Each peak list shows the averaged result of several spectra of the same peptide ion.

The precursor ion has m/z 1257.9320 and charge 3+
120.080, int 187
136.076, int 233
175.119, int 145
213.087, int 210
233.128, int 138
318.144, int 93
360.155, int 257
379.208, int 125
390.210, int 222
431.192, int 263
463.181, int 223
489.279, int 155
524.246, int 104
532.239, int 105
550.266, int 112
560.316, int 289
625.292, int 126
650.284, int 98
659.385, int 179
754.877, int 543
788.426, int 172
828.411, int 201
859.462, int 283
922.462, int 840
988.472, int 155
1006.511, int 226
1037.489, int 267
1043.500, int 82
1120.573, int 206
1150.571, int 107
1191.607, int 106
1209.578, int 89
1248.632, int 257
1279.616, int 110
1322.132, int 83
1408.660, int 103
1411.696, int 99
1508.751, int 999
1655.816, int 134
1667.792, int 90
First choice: GETGTGFGSLVGTGSYITPDFAFPYGAN(deam)FAEVAVNTR - probable
Formula: C171H247N41O56 | Monoisotopic mass: 3770.7740 Da | Matched intensity: 36% | Protein's organism: Escherichia coli
What each peak is: 120.080 = imm. F | 136.076 = imm. Y | 175.119 = y_1 | 318.144 = internal-PYG | 360.155 = internal-PDF | 390.210 = y_3 | 431.192 = internal-PDFA | 463.181 = internal-N(deam)FAE | 489.279 = y_4 | 560.316 = y_5 | 650.284 = b_7 | 659.385 = y_6 | 788.426 = y_7 | 859.462 = y_8 | 988.472 = b_11-H2O | 1667.792 = b_18-H2O

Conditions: Sample organism: Escherichia coli. Note that fragmentation was by HCD.